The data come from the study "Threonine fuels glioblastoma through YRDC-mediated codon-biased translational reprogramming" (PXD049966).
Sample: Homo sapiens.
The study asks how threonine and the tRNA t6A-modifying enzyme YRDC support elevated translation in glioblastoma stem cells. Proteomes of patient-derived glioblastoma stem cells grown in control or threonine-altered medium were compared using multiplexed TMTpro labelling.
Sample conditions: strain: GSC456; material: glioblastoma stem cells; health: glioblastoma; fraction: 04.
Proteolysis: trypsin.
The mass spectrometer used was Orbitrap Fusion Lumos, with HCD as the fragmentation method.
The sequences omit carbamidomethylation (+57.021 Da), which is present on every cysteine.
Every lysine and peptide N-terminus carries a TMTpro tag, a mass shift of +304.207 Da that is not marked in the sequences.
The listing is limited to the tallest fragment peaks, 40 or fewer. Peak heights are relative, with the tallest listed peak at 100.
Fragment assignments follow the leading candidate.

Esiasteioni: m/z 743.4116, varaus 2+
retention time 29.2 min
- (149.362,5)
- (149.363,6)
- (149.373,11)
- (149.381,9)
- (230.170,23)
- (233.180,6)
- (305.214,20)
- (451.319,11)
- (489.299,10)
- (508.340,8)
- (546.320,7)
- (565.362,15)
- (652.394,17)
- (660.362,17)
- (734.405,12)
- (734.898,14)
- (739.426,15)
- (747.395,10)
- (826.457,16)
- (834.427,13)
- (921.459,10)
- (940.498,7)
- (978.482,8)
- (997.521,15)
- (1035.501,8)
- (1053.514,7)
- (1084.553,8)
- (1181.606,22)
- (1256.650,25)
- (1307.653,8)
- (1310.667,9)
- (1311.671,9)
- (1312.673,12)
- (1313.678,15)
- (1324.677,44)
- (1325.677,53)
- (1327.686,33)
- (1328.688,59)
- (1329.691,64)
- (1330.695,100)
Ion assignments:
451.32  y1 +K
508.34  y2 +G
565.36  y3 +G
652.39  y4 +S
739.43  y5 +S
826.46  y6 +S
940.50  y7 +N
997.52  y8 +G
1084.55  y9 +S
489.30  b2 +PS
546.32  b3 +G
660.36  b4 +N
747.40  b5 +S
834.43  b6 +S
921.46  b7 +S
978.48  b8 +G
1035.50  b9 +G
734.41  p-H2O++
734.90  p-NH3++
305.21  intact tag
Suggested sequence: PSGNSSSGGK
Conf.: 99%
Not ruled out: none close
Modifications: only the fixed ones
Calculated monoisotopic mass: 1484.8080 Da
Error: +0.4 ppm
Explained intensity: 32%
Cleavages seen: 9 of 9
Order taken from the database: none